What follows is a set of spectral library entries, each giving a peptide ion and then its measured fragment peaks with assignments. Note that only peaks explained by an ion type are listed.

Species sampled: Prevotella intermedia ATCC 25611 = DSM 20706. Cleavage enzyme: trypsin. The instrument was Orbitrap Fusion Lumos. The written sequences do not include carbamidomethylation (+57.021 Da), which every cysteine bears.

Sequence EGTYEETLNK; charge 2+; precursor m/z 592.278
1054.505: 8 [y(9)]
997.484: 11 [y(8)]
896.437: 45 [y(7)]
878.424: 5 [y(7)-18]
733.373: 100 [y(6)]
715.363: 32 [y(6)-18]
604.331: 67 [y(5)]
586.321: 13 [y(5)-18]
562.216: 10 [b(5)-18]
518.752: 6 [y(9)-18^2]
475.288: 37 [y(4)]
448.721: 6 [y(7)^2]
433.172: 12 [b(4)-18]
422.156: 6 [internal YEE]
394.164: 4 [internal TYE]
374.241: 23 [y(3)]
360.141: 7 [internal EET]
342.130: 9 [internal EET-18]
293.114: 18 [internal YE]
288.119: 11 [b(3)]
270.109: 16 [b(3)-18]
265.118: 10 [internal TY]
261.156: 53 [y(2)]
259.093: 6 [internal EE]
244.129: 14 [y(2)-17]
243.145: 5 [y(2)-18]
237.124: 34 [internal TY-28]
187.071: 12 [b(2)]
169.061: 15 [b(2)-18]
159.076: 7 [a(2)]
147.113: 21 [y(1)]
136.076: 96 [Imm-Y]
130.086: 9 [y(1)-17]
129.102: 38 [y(1)-18]
102.055: 10 [a(1)]
86.096: 5 [Imm-L/I]
Confidence in the match: 99%

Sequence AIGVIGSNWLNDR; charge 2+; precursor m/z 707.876
1230.622: 34 [y(11)]
1074.534: 89 [y(9)]
961.450: 100 [y(8)]
904.429: 18 [y(7)]
817.396: 12 [y(6)]
703.350: 8 [y(5)]
517.276: 9 [y(4)]
404.190: 8 [y(3)]
341.219: 28 [b(4)]
313.224: 33 [a(4)]
290.146: 12 [y(2)]
270.181: 10 [internal IGV]
242.150: 51 [b(3)]
185.128: 25 [b(2)]
175.119: 19 [y(1)]
159.092: 7 [Imm-W]
157.133: 34 [a(2)]
Confidence in the match: 99%

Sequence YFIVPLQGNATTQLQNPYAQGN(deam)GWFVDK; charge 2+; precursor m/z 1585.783
1966.933: 5 [y(17)]
1737.831: 7 [y(15)]
1624.753: 8 [y(14)]
1607.718: 5 [y(14)-17]
1496.676: 17 [y(13)]
1382.638: 50 [y(12)]
1324.639: 21 [y(24)^2]
1122.517: 15 [y(10)]
1103.593: 4 [b(10)]
1051.485: 13 [y(9)]
1034.459: 10 [y(9)-17]
923.428: 22 [y(8)]
866.403: 5 [y(7)]
751.377: 24 [y(6)]
581.304: 6 [internal PLQGNA]
523.291: 6 [b(4)]
510.268: 7 [internal PLQGN]
508.277: 21 [y(4)]
495.294: 8 [a(4)]
460.218: 6 [internal PYAQ]
424.223: 44 [b(3)]
396.225: 6 [a(3)]
361.208: 12 [y(3)]
339.203: 26 [internal PLQ]
311.139: 100 [b(2)]
283.144: 75 [a(2)]
262.140: 13 [y(2)]
261.123: 7 [internal PY]
244.107: 6 [internal GW]
233.128: 6 [internal PY-28]
211.144: 10 [internal PL]
183.149: 12 [internal PL-28]
159.091: 9 [Imm-W]
136.075: 24 [Imm-Y]
129.102: 5 [y(1)-18]
120.080: 14 [Imm-F]
Confidence in the match: 99%

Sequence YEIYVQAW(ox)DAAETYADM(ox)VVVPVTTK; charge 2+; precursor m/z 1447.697
1825.881: 14 [y(17)]
1719.752: 10 [b(14)]
1710.852: 17 [y(16)]
1639.827: 21 [y(15)]
1568.786: 28 [y(14)]
1556.676: 7 [b(13)]
1338.694: 17 [y(12)]
1326.609: 8 [b(11)]
1308.585: 6 [b(11)-18]
1184.528: 5 [b(9)]
1175.636: 26 [y(11)]
1104.606: 13 [y(10)]
989.578: 10 [y(9)]
867.425: 32 [b(7)]
743.467: 8 [y(7)]
644.398: 27 [y(6)]
545.330: 100 [y(5)]
Confidence in the match: 90%